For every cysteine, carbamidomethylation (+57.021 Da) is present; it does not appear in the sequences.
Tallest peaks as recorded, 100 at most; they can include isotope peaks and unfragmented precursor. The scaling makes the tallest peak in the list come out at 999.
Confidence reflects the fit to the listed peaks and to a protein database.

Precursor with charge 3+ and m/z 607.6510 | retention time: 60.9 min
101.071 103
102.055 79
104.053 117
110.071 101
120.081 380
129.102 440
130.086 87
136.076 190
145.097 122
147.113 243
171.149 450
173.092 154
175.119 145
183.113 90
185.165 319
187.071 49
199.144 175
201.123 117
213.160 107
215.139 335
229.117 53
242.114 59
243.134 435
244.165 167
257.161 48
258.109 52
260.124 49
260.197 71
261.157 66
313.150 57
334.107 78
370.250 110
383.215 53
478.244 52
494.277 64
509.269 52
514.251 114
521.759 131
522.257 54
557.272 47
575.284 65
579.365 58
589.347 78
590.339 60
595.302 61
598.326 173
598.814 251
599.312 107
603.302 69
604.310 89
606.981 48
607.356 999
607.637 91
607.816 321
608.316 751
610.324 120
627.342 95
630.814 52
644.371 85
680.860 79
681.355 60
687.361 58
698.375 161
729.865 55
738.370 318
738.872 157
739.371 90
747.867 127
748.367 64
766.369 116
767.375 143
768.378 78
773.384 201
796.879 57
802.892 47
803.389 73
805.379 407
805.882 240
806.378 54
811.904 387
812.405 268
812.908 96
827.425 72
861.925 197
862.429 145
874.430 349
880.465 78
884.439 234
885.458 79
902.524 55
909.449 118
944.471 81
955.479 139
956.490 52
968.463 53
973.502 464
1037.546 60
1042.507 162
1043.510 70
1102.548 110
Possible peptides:
1) VVFN[+0.9840]GNSEAIQKIDASK, 95%
Modifications: deamidation on N4
Monoisotopic mass: 1819.9316 Da
Precursor error: -0.2 ppm
Matched intensity: 24%
Measured neutral mass: 1819.931 Da
Interpreted peaks: 101.071 (immonium Q); 102.055 (immonium E); 120.081 (immonium F); 129.102 (y1-H2O); 130.086 (y1-NH3); 147.113 (y1); 171.149 (a2); 199.144 (b2); 644.371 (y6-NH3); 680.860 (y13^2); 729.865 (y14-NH3^2); 738.370 (y14^2); 738.872 (y14^2 M+1); 739.371 (y14^2 M+2); 802.892 (y15-H2O^2); 803.389 (y15-NH3^2); 811.904 (y15^2); 812.405 (y15^2 M+1); 812.908 (y15^2 M+2); 902.524 (y8)

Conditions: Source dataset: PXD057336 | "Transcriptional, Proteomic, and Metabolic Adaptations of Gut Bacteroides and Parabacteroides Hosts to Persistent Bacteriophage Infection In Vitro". Protease: trypsin. Tandem mass spectra were obtained on Orbitrap Exploris 480 by means of HCD fragmentation.